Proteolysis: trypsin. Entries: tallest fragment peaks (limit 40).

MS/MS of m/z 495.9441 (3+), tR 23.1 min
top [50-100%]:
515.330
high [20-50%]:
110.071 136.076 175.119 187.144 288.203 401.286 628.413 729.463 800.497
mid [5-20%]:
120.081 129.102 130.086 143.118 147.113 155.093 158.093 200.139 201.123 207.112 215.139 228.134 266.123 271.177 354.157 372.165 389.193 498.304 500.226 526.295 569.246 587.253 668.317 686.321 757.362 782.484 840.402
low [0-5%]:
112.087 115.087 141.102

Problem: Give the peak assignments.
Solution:
110.07: imm. H
112.09: imm. R-NH3
136.08: imm. Y
158.09: y1-NH3
175.12: y1
187.14: int. TL-CO
200.14: int. LN-CO
207.11: a2
215.14: int. TL
228.13: int. LN
266.12: int. HQ
271.18: y2-NH3
288.20: y2
354.16: b3-H2O
372.17: b3
401.29: y3
498.30: y4-NH3
500.23: b4
515.33: y4
569.25: b5-H2O
587.25: b5
628.41: y5
668.32: b6-H2O
686.32: b6
729.46: y6
757.36: b7
782.48: y7-H2O
800.50: y7
840.40: b8-H2O

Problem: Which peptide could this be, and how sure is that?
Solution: AYHQSVATLNLIR
Assignment confidence: confident

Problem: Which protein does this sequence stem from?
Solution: Phospho-2-dehydro-3-deoxyheptonate aldolase (RGC53_02230, A0AAW8XEU9, Helicobacter pylori), residues 156 to 168; number of other genes with the same peptide: 35.

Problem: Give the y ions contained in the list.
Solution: y1, y2, y3, y4, y5, y6 and y7.